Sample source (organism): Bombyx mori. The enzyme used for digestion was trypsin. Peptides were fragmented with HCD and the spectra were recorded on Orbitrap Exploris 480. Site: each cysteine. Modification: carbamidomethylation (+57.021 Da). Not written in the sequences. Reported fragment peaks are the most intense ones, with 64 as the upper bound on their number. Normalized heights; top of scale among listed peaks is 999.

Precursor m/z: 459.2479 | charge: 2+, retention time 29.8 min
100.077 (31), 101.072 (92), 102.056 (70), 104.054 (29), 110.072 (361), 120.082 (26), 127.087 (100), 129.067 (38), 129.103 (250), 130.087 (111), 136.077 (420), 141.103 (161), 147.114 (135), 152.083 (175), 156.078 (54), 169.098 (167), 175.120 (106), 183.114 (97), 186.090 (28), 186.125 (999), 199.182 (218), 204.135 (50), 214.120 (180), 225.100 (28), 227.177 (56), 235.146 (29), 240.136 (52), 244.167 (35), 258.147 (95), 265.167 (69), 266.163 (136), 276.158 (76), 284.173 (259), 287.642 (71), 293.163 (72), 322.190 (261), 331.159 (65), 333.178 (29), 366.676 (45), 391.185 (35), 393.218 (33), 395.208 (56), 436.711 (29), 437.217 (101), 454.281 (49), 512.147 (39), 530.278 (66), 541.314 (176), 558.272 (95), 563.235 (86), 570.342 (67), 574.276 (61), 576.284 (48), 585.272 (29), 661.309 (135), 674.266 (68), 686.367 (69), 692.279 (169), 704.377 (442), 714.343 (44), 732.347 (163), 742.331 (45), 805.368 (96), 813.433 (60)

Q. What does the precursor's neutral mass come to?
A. The value is 916.481 Da, the product of (m/z − 1.00728) and 2.

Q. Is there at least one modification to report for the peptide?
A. No reportable modification.

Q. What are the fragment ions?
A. [(147.11, "y1"), (284.17, "y2"), (454.28, "y4"), (541.31, "y5"), (704.38, "y6"), (214.12, "b2"), (129.10, "y1-18"), (130.09, "y1-17"), (266.16, "y2-18"), (686.37, "y6-18"), (393.22, "y7-18^2"), (186.13, "a2"), (240.14, "int SGI-18"), (258.15, "int SGI"), (395.21, "int SGIH"), (110.07, "immonium H"), (136.08, "immonium Y")]

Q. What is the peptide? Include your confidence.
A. NVYSGIHK (prob. 99%)

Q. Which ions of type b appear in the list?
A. b2.

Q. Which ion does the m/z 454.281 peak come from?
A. m/z 454.281 is y4: the last 4 residues (GIHK), charge 1+.

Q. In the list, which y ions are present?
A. y1, y2, y4, y5 and y6.

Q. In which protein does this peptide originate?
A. B3/B4 tRNA-binding domain-containing protein (A0A8R1WIQ6), residues 397 to 404.